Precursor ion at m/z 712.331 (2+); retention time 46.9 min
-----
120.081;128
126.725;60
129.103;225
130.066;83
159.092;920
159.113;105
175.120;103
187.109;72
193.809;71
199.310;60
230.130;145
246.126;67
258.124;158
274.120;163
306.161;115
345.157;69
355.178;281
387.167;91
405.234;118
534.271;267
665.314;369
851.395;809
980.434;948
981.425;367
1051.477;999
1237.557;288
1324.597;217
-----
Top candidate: VSWAEWMEVMR (0.99)
Modifications: none; Chemical formula: C64H94N16O17S2; Theoretical neutral mass: 1422.6424 Da; Intensity explained: 86%; Source protein: Cyclic dehypoxanthine futalosine synthase (mqnC, A0A1M6J5X2); Position in protein: 187-197; Precursor neutral mass: 1422.647 Da
Peak identities: W immonium (159.092) | a2+ (159.113) | y1+ (175.120) | b2+ (187.109) | int WA-CO (230.130) | int SW-CO (246.126) | int WA (258.124) | int SW (274.120) | y2+ (306.161) | int SWA (345.157) | b3-H2O+ (355.178) | int WAE (387.167) | y3+ (405.234) | y4+ (534.271) | y5+ (665.314) | y6+ (851.395) | y7+ (980.434) | y8+ (1051.477) | y9+ (1237.557) | y10+ (1324.597)

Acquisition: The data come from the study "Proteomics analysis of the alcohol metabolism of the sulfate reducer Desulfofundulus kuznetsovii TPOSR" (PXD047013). Sample: Desulfofundulus sp. TPOSR. Sample details: strain: TPOSR (DSM 110707); genome: GCF_011393055.1; material: cells; treatment: lactate (20 mM) as electron donor; time: mid-exponential phase. For digestion, trypsin was used. Precursors were fragmented using HCD; instrument: Orbitrap Exploris 480.